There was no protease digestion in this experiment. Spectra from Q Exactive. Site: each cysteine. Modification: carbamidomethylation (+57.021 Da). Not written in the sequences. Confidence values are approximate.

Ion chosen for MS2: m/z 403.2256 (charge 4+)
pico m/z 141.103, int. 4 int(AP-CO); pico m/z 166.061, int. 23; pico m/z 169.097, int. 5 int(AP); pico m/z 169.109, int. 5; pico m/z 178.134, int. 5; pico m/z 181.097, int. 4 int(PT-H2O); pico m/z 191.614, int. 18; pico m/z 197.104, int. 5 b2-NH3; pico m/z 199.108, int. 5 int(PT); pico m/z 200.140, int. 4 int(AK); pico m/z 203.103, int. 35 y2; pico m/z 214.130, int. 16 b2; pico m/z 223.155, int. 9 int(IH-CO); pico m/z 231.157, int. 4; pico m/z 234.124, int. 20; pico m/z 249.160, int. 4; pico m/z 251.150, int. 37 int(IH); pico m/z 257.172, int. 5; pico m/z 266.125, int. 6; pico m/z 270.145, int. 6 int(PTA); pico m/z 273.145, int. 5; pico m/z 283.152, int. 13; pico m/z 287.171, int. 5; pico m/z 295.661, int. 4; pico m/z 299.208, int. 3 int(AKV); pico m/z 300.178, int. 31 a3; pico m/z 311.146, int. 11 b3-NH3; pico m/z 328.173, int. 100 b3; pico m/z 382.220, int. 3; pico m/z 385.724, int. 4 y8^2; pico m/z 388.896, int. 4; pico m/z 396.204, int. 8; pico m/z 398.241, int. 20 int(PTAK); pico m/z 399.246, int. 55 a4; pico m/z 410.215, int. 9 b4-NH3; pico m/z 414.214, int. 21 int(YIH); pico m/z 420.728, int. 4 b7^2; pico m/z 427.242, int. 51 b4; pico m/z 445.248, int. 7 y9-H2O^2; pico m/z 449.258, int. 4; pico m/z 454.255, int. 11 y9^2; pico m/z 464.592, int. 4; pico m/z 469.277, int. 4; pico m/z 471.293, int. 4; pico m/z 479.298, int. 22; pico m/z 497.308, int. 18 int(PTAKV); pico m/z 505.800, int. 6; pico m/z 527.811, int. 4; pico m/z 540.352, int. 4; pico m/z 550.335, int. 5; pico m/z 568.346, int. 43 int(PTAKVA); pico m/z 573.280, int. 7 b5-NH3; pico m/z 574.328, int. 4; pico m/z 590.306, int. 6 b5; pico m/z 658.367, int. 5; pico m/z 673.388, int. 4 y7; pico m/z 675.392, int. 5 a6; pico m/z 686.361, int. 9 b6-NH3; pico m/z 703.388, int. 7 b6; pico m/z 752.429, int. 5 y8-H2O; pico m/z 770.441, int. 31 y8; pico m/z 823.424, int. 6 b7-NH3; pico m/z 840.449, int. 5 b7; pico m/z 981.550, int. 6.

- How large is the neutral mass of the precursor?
  It is 1608.873 Da, since (m/z − 1.00728) × 4 gives that value.

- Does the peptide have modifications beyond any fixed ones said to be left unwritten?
  No modification to report.

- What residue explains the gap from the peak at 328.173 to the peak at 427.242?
  Gap of 99.069 observed, consistent with residue mass 99.068 for valine (V).

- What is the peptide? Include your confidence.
  RGNVYIHPTAKVAPS [99%]